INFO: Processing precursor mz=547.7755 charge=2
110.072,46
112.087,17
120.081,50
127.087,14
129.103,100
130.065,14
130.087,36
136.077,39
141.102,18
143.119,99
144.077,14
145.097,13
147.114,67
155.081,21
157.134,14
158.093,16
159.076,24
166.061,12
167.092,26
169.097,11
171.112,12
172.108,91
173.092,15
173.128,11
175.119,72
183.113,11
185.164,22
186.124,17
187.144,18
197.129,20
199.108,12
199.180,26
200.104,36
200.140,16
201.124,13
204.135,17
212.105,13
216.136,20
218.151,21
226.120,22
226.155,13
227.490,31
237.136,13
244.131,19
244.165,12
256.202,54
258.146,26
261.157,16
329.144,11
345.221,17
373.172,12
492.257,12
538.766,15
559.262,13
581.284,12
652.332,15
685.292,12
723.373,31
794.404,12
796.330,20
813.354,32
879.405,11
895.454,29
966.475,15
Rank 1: (+57.02)-AATAAADFTAK (0.80)
Measured neutral mass: 1093.536 Da
Ions assigned: 129.103 is y1-H2O, 172.108 is a2, 147.114 is y1, 120.081 is imm(F), 130.087 is y1-NH3, 200.104 is b2, 723.373 is y7, 895.454 is y9, 226.120 is internal ATA-H2O, 218.151 is y2, 244.131 is internal ATA, 200.140 is y2-H2O, 966.475 is y10, 652.332 is y6, 538.766 is prec-H2O(2+), 201.124 is y2-NH3, 581.284 is y5, 794.404 is y8, 329.144 is internal AAAD

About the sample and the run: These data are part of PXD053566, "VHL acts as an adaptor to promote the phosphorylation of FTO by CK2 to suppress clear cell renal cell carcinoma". Material from Homo sapiens was analysed. Proteolytic enzyme: trypsin. Spectra were recorded on Q Exactive HF using HCD fragmentation.